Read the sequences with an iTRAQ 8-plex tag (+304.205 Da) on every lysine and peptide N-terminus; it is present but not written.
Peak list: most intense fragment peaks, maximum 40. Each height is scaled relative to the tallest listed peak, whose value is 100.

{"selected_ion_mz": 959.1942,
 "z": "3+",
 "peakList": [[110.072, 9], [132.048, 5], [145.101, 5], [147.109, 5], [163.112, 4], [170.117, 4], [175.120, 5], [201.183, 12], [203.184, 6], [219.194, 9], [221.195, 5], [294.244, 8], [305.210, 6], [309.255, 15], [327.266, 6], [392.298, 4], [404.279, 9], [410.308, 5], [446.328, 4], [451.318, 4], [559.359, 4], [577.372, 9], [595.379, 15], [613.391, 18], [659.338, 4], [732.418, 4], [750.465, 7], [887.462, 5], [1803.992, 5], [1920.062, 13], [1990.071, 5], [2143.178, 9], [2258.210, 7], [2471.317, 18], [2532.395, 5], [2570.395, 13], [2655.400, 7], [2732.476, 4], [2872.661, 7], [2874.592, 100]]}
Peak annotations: y1 at 175.120, y19 at 2143.178, y20 at 2258.210, b1 at 404.279, b4 at 732.418, b20 at 2471.317, prec at 2874.592, cleaved tag at 305.210
Possible sequences:
1) VNVDEVGGEALGRLLVVYPWTQR via the M+1 peak: 60%
2) another sequence or form: 40%

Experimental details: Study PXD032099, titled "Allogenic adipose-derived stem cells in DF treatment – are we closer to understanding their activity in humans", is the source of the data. In terms of species, the sample is from Homo sapiens. Sample details: material: wound scraping; clinical group: neuropathic diabetic foot ulcer. Digested with trypsin. Acquisition was done on Q Exactive. The software merged each recognised isotope cluster into one peak at charge 1.